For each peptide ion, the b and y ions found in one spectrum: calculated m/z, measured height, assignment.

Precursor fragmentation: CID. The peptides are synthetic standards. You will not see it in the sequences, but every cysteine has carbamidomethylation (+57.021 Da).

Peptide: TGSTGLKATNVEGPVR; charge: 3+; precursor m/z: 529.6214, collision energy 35
159.076	2	b2+
175.119	4	y1+
186.124	2	y3++
246.108	3	b3+
274.187	1	y2+
279.156	2	y5++
323.182	1	b7++
328.690	15	y6++
347.156	3	b4+
371.240	15	y3+
404.178	1	b5+
409.224	2	b9++
428.262	71	y4+
436.235	3	y8++
466.246	11	b10++
515.780	32	b11++
535.801	5	y10++
557.304	100	y5+
580.301	26	b12++
592.343	13	y11++
608.812	13	b13++
620.854	50	y12++
645.357	3	b7+
656.373	13	y6+
657.338	5	b14++
671.378	26	y13++
706.873	4	b15++
714.894	52	y14++
716.394	4	b8+
743.405	5	y15++
770.416	5	y7+
817.441	15	b9+
871.463	1	y8+
931.484	10	b10+
942.500	1	y9+
1030.553	4	b11+
1070.595	1	y10+
1159.595	1	b12+
1216.617	1	b13+

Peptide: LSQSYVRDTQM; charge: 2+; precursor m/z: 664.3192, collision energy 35
201.123	1	b2+
278.117	10	y2+
329.182	8	b3+
375.184	1	y6++
379.165	5	y3+
416.214	19	b4+
456.716	1	y7++
475.241	1	b8++
494.192	3	y4+
500.232	1	y8++
525.764	12	b9++
564.261	24	y9++
579.277	15	b5+
589.794	100	b10++
607.777	12	y10++
650.293	42	y5+
678.346	6	b6+
749.361	59	y6+
834.447	18	b7+
912.424	61	y7+
949.474	12	b8+
999.456	30	y8+
1050.521	31	b9+
1127.515	5	y9+
1178.580	7	b10+
1214.547	2	y10+

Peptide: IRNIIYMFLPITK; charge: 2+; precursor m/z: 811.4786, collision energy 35
248.160	5	y2+
361.245	3	y3+
384.235	2	b3+
387.237	2	b6++
425.249	13	y7++
452.757	5	b7++
458.297	51	y4+
497.319	7	b4+
526.292	3	b8++
563.322	5	y9++
571.381	4	y5+
610.404	11	b5+
619.865	3	y10++
676.886	50	y11++
687.902	10	b11++
718.450	13	y6+
738.426	12	b12++
773.467	15	b6+
849.490	5	y7+
904.507	23	b7+
1012.554	9	y8+
1051.576	26	b8+
1125.638	7	y9+
1164.660	100	b9+
1238.722	3	y10+
1352.765	5	y11+
1374.797	23	b11+
1475.844	6	b12+
1508.866	1	y12+

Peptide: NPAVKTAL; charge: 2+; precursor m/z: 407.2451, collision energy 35
132.102	12	y1+
203.139	3	y2+
212.103	23	b2+
266.179	6	y5++
283.140	17	b3+
301.697	4	y6++
304.187	3	y3+
306.179	2	b6++
341.698	29	b7++
350.224	100	y7++
382.208	10	b4+
432.282	28	y4+
510.303	2	b5+
531.350	41	y5+
602.387	35	y6+
611.351	3	b6+
682.388	12	b7+
699.440	2	y7+

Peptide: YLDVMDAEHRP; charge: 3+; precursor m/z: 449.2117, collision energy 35
205.119	1	y3++
269.640	1	y4++
272.172	1	y2+
277.155	8	b2+
305.159	2	y5++
362.672	1	y6++
392.182	2	b3+
409.231	1	y3+
428.193	4	y7++
477.727	8	y8++
491.250	1	b4+
535.240	100	y9++
537.732	1	b9++
538.273	1	y4+
591.782	13	y10++
609.310	1	y5+
615.782	1	b10++
622.291	1	b5+
724.337	1	y6+
737.317	1	b6+
808.355	1	b7+
855.378	1	y7+
937.397	1	b8+
954.446	1	y8+

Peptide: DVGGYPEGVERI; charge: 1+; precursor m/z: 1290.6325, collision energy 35
417.246	1	y3+
492.209	1	b5+
516.314	1	y4+
573.336	15	y5+
589.262	1	b6+
702.378	1	y6+
718.304	1	b7+
775.326	1	b8+
799.431	3	y7+
874.394	1	b9+
962.494	2	y8+
1003.437	1	b10+
1019.516	3	y9+
1076.537	4	y10+
1159.538	6	b11+
1175.605	100	y11+

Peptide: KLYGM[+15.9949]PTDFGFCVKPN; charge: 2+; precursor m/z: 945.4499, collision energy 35
358.208	21	y3+
405.250	7	b3+
457.277	5	y4+
462.271	7	b4+
535.255	3	b9++
542.250	1	y9++
609.307	37	b5+
617.308	16	y5+
637.300	7	b11++
641.300	4	y11++
706.359	1	b6+
714.818	2	y12++
717.315	16	b12++
743.329	5	y13++
764.376	7	y6+
766.849	21	b13++
807.407	14	b7+
821.397	24	y7+
824.860	9	y14++
830.897	16	b14++
879.423	39	b15++
881.402	33	y15++
922.434	100	b8+

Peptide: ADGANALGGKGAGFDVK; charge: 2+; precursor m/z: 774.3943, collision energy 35
244.093	5	b3+
246.181	18	y2+
315.130	7	b4+
361.208	5	y3+
411.229	3	y8++
428.220	6	b10++
429.173	5	b5+
456.730	4	b11++
468.251	5	y10++
492.249	4	b12++
500.210	10	b6+
508.277	3	y4+
560.311	10	y12++
565.298	11	y5+
594.294	8	b14++
613.294	20	b7+
617.333	22	y13++
636.335	16	y6+
651.807	23	b15++
652.852	21	y14++
670.315	9	b8+
681.362	100	y15++
693.357	35	y7+
701.341	15	b16++
727.337	11	b9+
738.876	41	y16++
821.452	6	y8+
855.432	10	b10+
878.473	16	y9+
912.453	9	b11+
935.495	46	y10+
983.490	9	b12+
1040.512	6	b13+
1048.579	29	y11+
1119.616	19	y12+
1187.580	8	b14+
1233.659	7	y13+
1302.607	52	b15+
1304.696	7	y14+
1361.717	1	y15+
1401.676	15	b16+
1476.744	1	y16+

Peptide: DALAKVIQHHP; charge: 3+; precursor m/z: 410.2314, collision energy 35
116.071	1	y1+
187.071	10	b2+
195.598	1	y3++
253.130	1	y2+
259.627	1	y4++
300.155	3	b3+
316.169	1	y5++
356.224	1	b7++
365.703	1	y6++
371.193	1	b4+
390.188	2	y3+
420.253	1	b8++
429.751	4	y7++
465.269	48	y8++
488.782	1	b9++
499.287	1	b5+
518.247	2	y4+
521.811	100	y9++
557.312	7	b10++
557.330	7	y10++
598.356	1	b6+
631.331	1	y5+
711.440	1	b7+
730.399	1	y6+
839.499	1	b8+
858.494	1	y7+
929.532	1	y8+
976.557	1	b9+

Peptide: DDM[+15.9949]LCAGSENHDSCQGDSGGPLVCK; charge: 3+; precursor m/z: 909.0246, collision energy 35
260.152	1	y4++
307.143	13	y2+
337.189	1	y6++
378.097	15	b3+
406.212	5	y3+
409.215	1	y8++
491.181	6	b4+
495.240	1	y10++
519.296	1	y4+
559.269	3	y11++
616.349	9	y5+
639.284	5	y12++
651.211	11	b5+
673.370	8	y6+
681.240	1	b12++
682.800	3	y13++
722.248	14	b6+
724.756	3	b13++
730.392	18	y7+
740.314	1	y14++
779.270	6	b7+
804.772	5	b14++
808.843	8	y15++
817.424	25	y8+
866.302	26	b8+
868.801	20	b15++
897.312	7	b16++
930.386	11	y17++
932.451	10	y9+
954.825	18	b17++
973.902	25	y18++
989.472	38	y10+
995.344	3	b9+
998.341	13	b18++
1002.413	97	y19++
1026.852	6	b19++
1037.931	88	y20++
1055.363	8	b20++
1103.889	1	b21++
1109.387	21	b10+
1117.947	100	y21++
1160.431	13	b22++
1174.489	43	y22++
1209.965	50	b23++
1246.446	2	b11+
1248.006	2	y23++
1277.561	2	y12+
1289.980	9	b24++
1305.520	1	y24++
1361.473	3	b12+
1364.593	3	y13+
1448.505	3	b13+
1479.620	1	y14+
1608.536	2	b14+
1616.679	1	y15+
1736.594	1	b15+
1793.616	1	b16+
1908.643	1	b17+
1995.675	1	b18+

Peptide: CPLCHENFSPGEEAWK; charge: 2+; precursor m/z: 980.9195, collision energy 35
333.192	4	y2+
371.175	13	b3+
404.229	10	y3+
452.214	3	y8++
525.748	2	y9++
531.205	11	b4+
533.272	11	y4+
573.229	6	b9++
647.291	3	y11++
650.266	4	b11++
662.314	3	y5+
668.264	7	b5+
715.820	11	y12++
719.336	8	y6+
779.308	14	b13++
795.836	32	y13++
797.307	22	b6+
814.827	13	b14++
816.389	100	y7+
852.378	35	y14++
903.421	46	y8+
907.867	38	b15++
911.350	11	b7+
1050.489	14	y9+
1058.418	23	b8+
1145.450	47	b9+
1164.532	26	y10+
1242.503	1	b10+
1293.575	19	y11+
1299.525	4	b11+
1428.567	17	b12+
1430.634	24	y12+
1557.610	11	b13+
1590.664	15	y13+
1628.647	12	b14+
1703.748	3	y14+
1814.726	3	b15+

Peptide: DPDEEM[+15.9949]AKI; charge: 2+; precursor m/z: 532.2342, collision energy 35
213.087	16	b2+
260.197	17	y2+
304.160	1	y5++
328.114	22	b3+
331.234	12	y3+
426.194	11	y7++
457.157	31	b4+
466.687	49	b8++
474.721	79	y8++
478.269	22	y4+
586.199	16	b5+
607.312	48	y5+
733.234	23	b6+
736.355	34	y6+
804.272	100	b7+
851.382	51	y7+
932.367	52	b8+
948.434	1	y8+

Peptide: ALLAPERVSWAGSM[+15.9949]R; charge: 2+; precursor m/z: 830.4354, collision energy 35
298.213	29	b3+
322.154	2	y2+
369.250	16	b4+
376.227	3	b7++
405.682	3	y7++
409.186	3	y3+
455.216	2	y8++
466.208	15	y4+
466.302	15	b5+
533.267	100	y9++
537.245	17	y5+
562.317	3	b10++
595.345	9	b6+
597.788	2	y10++
597.835	2	b11++
626.346	3	b12++
646.314	30	y11++
669.862	7	b13++
681.833	11	y12++
723.324	26	y6+
738.375	15	y13++
743.380	9	b14++
751.446	39	b7+
794.917	19	y14++
810.356	37	y7+
850.515	17	b8+
909.425	29	y8+
937.547	32	b9+
1065.526	10	y9+
1123.626	47	b10+
1194.568	45	y10+
1194.663	45	b11+
1251.684	19	b12+
1291.621	8	y11+
1338.716	17	b13+
1362.658	2	y12+
1475.742	1	y13+
1485.752	27	b14+

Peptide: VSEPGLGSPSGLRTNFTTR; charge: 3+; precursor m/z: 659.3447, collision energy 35
187.108	1	b2+
189.111	1	y3++
276.167	1	y2+
316.150	1	b3+
319.666	1	y5++
370.190	1	y6++
377.214	1	y3+
413.203	1	b4+
448.241	1	y7++
470.225	1	b5+
504.783	1	y8++
524.283	1	y4+
533.294	4	y9++
576.810	3	y10++
583.309	6	b6+
619.330	3	b13++
625.336	10	y11++
638.326	6	y5+
640.330	6	b7+
697.363	39	y13++
727.362	2	b8+
739.373	1	y6+
782.416	8	y15++
800.410	20	b16++
824.415	2	b9+
830.942	100	y16++
850.934	2	b17++
895.463	9	y17++
895.474	9	y7+
901.458	3	b18++
911.447	1	b10+
938.979	7	y18++
968.468	1	b11+
1008.559	1	y8+
1081.552	1	b12+
1152.612	1	y10+
1249.665	1	y11+